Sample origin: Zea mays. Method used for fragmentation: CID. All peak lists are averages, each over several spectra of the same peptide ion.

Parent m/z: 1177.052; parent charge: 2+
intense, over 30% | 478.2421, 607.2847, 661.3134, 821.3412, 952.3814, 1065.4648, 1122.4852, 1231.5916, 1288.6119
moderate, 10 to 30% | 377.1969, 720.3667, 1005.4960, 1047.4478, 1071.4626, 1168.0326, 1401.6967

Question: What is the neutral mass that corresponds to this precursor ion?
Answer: Evaluating 2 × (m/z − 1.00728) gives 2352.089 Da.

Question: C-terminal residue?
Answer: The residue is lysine (K).

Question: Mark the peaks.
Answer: 377.1969 y3, 478.2421 y4, 607.2847 y5, 720.3667 y6, 1005.4960 y9, 1231.5916 y11, 1288.6119 y12, 1401.6967 y13, 661.3134 b6, 821.3412 b7, 952.3814 b8, 1065.4648 b9, 1122.4852 b10, 1047.4478 b9-H2O, 1168.0326 precursor-H2O++

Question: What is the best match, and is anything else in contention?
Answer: IVTSMEC[Carbamidomethyl]MIGPEGDLLETTEK (99%)

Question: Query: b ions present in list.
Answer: b6, b7, b8, b9 and b10.

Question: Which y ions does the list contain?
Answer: y3, y4, y5, y6, y9, y11, y12 and y13.

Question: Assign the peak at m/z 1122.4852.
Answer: At m/z 1122.4852: b10, corresponding to the first 10 residues (IVTSMECMIG), charge 1+.